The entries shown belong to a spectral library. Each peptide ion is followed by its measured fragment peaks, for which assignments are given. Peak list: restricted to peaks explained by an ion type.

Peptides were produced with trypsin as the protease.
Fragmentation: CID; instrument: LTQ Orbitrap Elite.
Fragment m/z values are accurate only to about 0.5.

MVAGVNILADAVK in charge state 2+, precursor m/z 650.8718
    203.01 <16%> <a2>
    230.98 <15%> <b2>
    302.11 <8%> <b3>
    359.18 <12%> <b4>
    430.25 <14%> <a5>
    432.13 <17%> <y4>
    458.20 <18%> <b5>
    503.25 <28%> <y5>
    535.70 <31%> <y11^2>
    555.25 <9%> <b6-17>
    572.25 <12%> <b6>
    585.34 <16%> <y12^2>
    616.30 <38%> <y6>
    641.48 <78%> <p-18^2>
    668.32 <9%> <b7-17>
    685.40 <8%> <b7>
    729.41 <21%> <y7>
    798.45 <12%> <b8>
    843.48 <91%> <y8>
    869.58 <16%> <b9>
    942.54 <12%> <y9>
    999.56 <41%> <y10>
    1070.55 <100%> <y11>
    1154.61 <12%> <b12>
Conf.: 90%

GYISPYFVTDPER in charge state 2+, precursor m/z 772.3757
    393.30 <4%> <a4>
    401.27 <18%> <y3>
    403.24 <4%> <b4-18>
    421.24 <20%> <b4>
    516.36 <9%> <y4>
    562.41 <24%> <y9^2>
    605.98 <38%> <y10^2>
    617.33 <24%> <y5>
    653.48 <14%> <y11-18^2 or a6>
    662.43 <14%> <y11^2>
    681.47 <7%> <b6>
    682.54 <4%> <b6 iso1>
    716.44 <20%> <y6>
    763.26 <13%> <p-18^2>
    828.49 <8%> <b7>
    863.48 <16%> <y7>
    864.60 <4%> <y7 iso1>
    909.47 <6%> <b8-18>
    927.49 <14%> <b8>
    928.59 <4%> <b8 iso1>
    1010.64 <4%> <b9-18>
    1026.66 <7%> <y8>
    1028.67 <10%> <b9>
    1123.57 <100%> <y9>
    1124.57 <13%> <y9 iso1>
    1143.53 <11%> <b10>
    1210.77 <27%> <y10>
    1323.67 <4%> <y11>
Conf.: 99%